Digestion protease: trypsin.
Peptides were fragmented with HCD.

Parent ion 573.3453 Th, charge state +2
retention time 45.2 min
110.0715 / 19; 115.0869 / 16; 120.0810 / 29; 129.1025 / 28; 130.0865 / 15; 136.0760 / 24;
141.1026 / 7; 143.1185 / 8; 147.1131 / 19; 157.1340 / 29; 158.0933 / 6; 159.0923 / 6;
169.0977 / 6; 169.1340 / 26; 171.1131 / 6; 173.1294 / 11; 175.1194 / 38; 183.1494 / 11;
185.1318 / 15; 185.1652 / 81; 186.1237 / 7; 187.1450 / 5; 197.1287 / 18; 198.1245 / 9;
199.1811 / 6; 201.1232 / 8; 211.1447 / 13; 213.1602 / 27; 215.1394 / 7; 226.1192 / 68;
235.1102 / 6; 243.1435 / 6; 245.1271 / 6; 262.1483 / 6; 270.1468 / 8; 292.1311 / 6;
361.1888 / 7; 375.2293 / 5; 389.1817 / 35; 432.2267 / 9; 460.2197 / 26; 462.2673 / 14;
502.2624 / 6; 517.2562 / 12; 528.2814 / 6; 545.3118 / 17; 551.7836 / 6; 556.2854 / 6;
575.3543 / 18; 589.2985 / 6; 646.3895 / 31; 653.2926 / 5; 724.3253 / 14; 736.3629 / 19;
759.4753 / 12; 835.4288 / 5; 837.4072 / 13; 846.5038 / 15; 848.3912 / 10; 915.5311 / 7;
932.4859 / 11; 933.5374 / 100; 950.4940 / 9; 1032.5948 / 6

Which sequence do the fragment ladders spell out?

With a charge of 2+, the precursor at m/z 573.3453 amounts to 1144.676 Da as a neutral molecule.

y series, reading in from the C-terminus, initial value water plus a proton (19.018):
y1 175.1194: +156.1016 = R
y2 262.1483: +87.0289 = S
y4 462.2673: +200.1190 = a gap that may be L/I + S, or T + V (this step gives no order)
y5 575.3543: +113.0870 = L/I
y6 646.3895: +71.0352 = A
y7 759.4753: +113.0858 = L/I
y8 846.5038: +87.0285 = S
y9 933.5374: +87.0336 = S
y10 1032.5948: +99.0574 = V
Gap between the last y ion and the whole peptide (MH+): 113.09 = L/I

Partial sequence: LVSSLAL<200.1190>SR. L = Leu or Ile.

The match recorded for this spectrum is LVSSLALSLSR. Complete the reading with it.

SL weighs 200.116, for the gap of 200.1190.
The whole peptide comes to 1144.682 Da, against 1144.676 measured.

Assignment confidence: near certain
Labelled peaks:
ion	m/z
y1-NH3	158.0933
y1	175.1194
a2	185.1652
b2	213.1602
y2-NH3	245.1271
y2	262.1483
y4	462.2673
y5	575.3543
y6	646.3895
y7	759.4753
y8	846.5038
y9-H2O	915.5311
y9	933.5374
y10	1032.5948